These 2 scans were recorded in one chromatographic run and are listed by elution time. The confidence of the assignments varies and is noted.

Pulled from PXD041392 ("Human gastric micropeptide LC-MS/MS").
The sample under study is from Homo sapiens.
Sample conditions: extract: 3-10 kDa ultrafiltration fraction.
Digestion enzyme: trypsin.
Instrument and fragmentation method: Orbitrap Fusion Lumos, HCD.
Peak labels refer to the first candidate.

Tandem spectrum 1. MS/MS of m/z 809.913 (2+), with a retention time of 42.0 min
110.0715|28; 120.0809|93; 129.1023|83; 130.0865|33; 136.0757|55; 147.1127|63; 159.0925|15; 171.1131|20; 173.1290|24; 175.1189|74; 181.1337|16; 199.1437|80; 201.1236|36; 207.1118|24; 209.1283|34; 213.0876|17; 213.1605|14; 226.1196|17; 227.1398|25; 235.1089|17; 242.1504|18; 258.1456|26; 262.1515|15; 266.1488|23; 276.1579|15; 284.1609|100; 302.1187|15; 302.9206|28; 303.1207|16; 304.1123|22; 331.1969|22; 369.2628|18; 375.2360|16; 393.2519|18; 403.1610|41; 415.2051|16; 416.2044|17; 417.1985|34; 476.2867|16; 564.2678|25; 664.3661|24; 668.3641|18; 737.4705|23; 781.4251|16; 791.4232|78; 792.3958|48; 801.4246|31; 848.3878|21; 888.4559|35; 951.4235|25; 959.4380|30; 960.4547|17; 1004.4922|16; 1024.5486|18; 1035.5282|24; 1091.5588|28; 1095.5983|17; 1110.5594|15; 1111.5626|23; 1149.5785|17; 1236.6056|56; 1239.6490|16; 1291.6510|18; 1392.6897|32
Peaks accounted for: 147.1127: y1 | 276.1579: y2 | 664.3661: y5 | 801.4246: y6 | 888.4559: y7 | 1035.5282: y8 | 1149.5785: y9 | 1236.6056: y10 | 1392.6897: y12 | 227.1398: b2 | 284.1609: b3 | 129.1023: y1-18 | 130.0865: y1-17 | 258.1456: y2-18 | 209.1283: b2-18 | 266.1488: b3-18 | 199.1437: a2 | 110.0715: imm H | 120.0809: imm F
Matches:
1. (+42.01)-ALGVSNFSHFQIEK, 85%
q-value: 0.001
Protein's organism: Homo sapiens

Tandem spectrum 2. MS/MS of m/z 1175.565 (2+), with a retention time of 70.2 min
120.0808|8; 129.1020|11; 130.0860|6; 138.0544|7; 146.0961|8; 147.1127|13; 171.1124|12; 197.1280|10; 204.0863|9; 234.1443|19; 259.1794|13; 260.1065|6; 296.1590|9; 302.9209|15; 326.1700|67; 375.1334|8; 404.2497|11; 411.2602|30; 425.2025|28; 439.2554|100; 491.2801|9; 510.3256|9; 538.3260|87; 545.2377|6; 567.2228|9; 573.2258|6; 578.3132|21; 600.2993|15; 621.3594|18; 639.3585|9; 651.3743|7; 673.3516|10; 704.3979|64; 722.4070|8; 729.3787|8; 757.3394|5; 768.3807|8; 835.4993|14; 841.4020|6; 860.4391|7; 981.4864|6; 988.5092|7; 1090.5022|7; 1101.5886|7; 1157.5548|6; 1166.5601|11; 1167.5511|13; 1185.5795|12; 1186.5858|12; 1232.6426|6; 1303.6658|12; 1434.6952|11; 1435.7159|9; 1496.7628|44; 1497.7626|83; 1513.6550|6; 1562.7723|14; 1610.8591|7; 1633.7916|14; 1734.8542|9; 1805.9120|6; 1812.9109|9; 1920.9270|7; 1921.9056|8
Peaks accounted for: no ion series assigned
Matches: unknown